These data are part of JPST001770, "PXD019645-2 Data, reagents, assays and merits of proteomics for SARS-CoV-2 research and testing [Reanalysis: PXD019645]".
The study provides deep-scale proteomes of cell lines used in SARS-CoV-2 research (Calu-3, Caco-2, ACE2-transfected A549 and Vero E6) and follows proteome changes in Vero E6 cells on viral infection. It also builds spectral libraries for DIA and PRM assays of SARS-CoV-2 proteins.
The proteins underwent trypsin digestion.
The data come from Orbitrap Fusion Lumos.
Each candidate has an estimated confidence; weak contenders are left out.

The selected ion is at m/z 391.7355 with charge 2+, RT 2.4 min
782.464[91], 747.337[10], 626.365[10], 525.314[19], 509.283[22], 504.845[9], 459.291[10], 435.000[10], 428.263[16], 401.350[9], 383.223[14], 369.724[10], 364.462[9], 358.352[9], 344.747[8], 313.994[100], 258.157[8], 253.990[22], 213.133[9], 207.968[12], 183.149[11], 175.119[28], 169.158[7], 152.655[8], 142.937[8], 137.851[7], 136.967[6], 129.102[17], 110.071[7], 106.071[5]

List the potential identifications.
* RTPPGVR (0.99)

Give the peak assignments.
175.12: y1, 258.16: b2, 383.22: precursor-NH3(2+), 428.26: y4, 509.28: b5, 525.31: y5, 626.37: y6, 782.46: precursor